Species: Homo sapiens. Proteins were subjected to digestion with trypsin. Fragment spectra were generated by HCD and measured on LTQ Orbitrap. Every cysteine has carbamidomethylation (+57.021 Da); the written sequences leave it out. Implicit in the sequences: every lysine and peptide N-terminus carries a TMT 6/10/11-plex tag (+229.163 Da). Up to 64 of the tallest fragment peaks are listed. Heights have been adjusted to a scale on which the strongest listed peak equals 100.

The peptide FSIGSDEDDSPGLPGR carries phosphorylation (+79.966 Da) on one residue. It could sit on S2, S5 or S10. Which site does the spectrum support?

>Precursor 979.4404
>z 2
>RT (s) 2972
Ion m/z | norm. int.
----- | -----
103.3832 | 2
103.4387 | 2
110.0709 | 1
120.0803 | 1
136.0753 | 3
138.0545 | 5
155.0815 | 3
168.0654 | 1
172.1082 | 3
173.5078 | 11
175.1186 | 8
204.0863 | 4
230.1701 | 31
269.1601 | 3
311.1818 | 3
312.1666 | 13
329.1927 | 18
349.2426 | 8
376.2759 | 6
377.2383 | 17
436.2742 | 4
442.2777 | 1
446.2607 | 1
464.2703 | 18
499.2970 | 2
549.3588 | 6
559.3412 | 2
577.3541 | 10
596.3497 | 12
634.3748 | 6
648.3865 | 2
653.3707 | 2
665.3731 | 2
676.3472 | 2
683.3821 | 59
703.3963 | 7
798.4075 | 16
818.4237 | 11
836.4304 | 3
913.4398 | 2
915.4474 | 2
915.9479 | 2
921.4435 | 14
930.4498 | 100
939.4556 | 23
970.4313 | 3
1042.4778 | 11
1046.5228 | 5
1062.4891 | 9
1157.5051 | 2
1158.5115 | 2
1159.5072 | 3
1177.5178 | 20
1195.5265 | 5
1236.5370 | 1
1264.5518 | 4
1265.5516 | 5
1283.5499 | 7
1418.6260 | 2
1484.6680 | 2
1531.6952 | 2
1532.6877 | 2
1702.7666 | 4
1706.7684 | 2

Localized to S5: FSIGS[Phospho]DEDDSPGLPGR. b2 at 464.2703, b3 at 577.3541 and b4 at 634.3748 can be matched with the modification on S5, but not with it on S2. y7 at 683.3821, y8 at 798.4075 and y10 at 1042.4778 can be matched with the modification on S5, but not with it on S10.

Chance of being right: 99%
Fragment ions: 120.0803: imm. F, 155.0815: internal PG, 175.1186: y1, 230.1701: intact tag, 311.1818: y3-H2O, 312.1666: y3-NH3, 329.1927: y3, 349.2426: a1, 377.2383: b1, 436.2742: a2, 442.2777: y4, 446.2607: b2-H2O, 464.2703: b2, 499.2970: y5, 549.3588: a3, 559.3412: b3-H2O, 577.3541: b3, 596.3497: y6, 634.3748: b4, 665.3731: y7-H2O, 683.3821: y7, 703.3963: b5-H3PO4, 798.4075: y8, 818.4237: b6-H3PO4, 913.4398: y9, 930.4498: parent-H3PO4++, 970.4313: parent-H2O++, 1042.4778: y10, 1062.4891: b8-H3PO4, 1157.5051: y11, 1158.5115: y11 isotope, 1177.5178: b9-H3PO4, 1264.5518: b10-H3PO4, 1265.5516: b10-H3PO4 isotope, 1283.5499: y13-H3PO4, 1418.6260: b12-H3PO4, 1531.6952: b13-H3PO4, 1532.6877: b13-H3PO4 isotope